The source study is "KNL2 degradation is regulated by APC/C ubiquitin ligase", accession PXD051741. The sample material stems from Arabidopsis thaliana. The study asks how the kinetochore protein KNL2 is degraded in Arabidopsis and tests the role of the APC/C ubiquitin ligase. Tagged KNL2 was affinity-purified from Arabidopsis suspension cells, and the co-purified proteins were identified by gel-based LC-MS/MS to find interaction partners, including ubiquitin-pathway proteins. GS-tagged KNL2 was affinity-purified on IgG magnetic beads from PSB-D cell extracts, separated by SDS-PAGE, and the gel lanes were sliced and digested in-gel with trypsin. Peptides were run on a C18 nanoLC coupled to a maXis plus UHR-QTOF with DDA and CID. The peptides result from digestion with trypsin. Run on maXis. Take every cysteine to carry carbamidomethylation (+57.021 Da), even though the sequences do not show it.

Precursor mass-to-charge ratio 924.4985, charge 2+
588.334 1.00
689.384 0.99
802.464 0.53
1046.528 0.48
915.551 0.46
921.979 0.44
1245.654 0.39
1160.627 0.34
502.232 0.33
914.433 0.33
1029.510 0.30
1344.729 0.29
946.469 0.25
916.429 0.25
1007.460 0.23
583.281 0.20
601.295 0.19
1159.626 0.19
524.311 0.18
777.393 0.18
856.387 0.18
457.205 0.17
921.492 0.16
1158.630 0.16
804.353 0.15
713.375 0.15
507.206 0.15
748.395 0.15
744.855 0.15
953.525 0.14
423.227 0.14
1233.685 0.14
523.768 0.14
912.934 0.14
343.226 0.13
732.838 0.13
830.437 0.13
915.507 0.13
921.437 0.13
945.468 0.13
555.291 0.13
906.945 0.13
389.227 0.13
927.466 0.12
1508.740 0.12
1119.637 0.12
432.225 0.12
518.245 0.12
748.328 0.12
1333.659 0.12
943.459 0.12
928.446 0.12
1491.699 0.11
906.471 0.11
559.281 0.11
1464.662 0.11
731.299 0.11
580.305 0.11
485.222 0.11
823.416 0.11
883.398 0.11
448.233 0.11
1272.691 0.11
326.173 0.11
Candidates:
  LLLDCNGFIITPSSGLK: very likely
Modifications: only the fixed ones | Elemental formula: C83H138N20O25S | Error: -2.1 ppm | Backbone bonds with an ion: 7 of 16 | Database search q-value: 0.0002 | Measured neutral mass: 1846.982 Da | Order not shown by the fragments: D4-C5, G7-F8, P12-K17
Annotation:
432.225 → int(NGFI)
502.232 → int(LLDC)
588.334 → y_6+
689.384 → y_7+
802.464 → y_8+
915.551 → y_9+
916.429 → b_8-NH3+
1029.510 → b_9-NH3+
1046.528 → b_9+
1119.637 → y_11+
1159.626 → b_10+
1233.685 → y_12+
1491.699 → y_14-NH3+
1508.740 → y_14+